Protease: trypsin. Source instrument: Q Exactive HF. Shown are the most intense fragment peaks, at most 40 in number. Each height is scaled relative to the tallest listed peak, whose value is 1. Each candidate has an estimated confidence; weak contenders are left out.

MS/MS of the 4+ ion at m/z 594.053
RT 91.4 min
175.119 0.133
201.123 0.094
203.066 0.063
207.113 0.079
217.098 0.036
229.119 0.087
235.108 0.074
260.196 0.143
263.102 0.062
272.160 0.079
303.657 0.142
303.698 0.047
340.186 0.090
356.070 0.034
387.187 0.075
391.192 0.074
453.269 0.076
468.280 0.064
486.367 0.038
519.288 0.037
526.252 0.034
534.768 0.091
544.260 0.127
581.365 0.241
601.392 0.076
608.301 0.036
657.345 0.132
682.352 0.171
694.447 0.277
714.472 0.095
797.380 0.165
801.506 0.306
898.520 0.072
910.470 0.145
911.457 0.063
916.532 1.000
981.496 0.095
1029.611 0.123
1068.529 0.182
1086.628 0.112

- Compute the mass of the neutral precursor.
  Applying (m/z − 1.00728) × 4 yields 2372.183 Da.

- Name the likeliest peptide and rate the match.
  1) KPEILIFDDSFSALDYKTDR - 99%

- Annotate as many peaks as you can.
  175.119: y(1), 391.192: y(3), 519.288: y(4), 682.352: y(5), 797.380: y(6), 910.470: y(7), 981.496: y(8), 1068.529: y(9), 534.768: y(9)^2, 608.301: y(10)^2, 468.280: b(4), 581.365: b(5), 694.447: b(6), 526.252: y(9)-NH3^2, 272.160: SAL internal, 340.186: PEI internal, 387.187: SALD internal, 453.269: PEIL internal